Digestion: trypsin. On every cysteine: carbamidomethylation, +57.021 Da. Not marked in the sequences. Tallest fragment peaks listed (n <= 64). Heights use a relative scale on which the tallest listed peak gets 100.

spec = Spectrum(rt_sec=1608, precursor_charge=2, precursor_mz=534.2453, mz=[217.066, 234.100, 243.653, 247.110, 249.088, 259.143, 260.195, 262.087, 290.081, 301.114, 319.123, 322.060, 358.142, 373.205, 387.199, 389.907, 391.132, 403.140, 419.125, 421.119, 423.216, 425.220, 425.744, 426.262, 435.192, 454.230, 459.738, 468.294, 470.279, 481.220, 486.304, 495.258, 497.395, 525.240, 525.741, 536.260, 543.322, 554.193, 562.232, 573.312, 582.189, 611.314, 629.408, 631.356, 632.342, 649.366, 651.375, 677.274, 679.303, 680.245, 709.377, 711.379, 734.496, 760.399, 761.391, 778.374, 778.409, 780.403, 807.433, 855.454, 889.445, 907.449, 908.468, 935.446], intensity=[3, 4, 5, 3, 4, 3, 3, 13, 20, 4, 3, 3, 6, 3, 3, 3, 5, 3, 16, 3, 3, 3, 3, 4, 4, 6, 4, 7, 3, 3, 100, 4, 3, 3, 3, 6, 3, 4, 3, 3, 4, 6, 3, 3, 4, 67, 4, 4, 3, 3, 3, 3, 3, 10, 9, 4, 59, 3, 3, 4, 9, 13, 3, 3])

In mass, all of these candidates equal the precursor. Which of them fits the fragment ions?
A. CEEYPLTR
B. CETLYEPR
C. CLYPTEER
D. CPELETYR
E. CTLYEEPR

A, which is CEEYPLTR. Number of matched b and y ions: 9 for A, 5 for B, 2 for C, 2 for D and 3 for E.

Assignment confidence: 99%
Fragment matches: 486.304 (y4), 649.366 (y5), 778.409 (y6), 290.081 (b2), 419.125 (b3), 262.087 (a2), 907.449 (y7), 760.399 (y6-H2O), 889.445 (y7-H2O), 761.391 (y6-NH3), 468.294 (y4-H2O), 454.230 (y7^2+), 243.653 (y4^2+), 391.132 (a3), 632.342 (y5-NH3), 554.193 (a4), 582.189 (b4), 259.143 (y2-NH3), 525.741 (parent-H2O^2+ 13C), 525.240 (parent-H2O^2+), 631.356 (y5-H2O)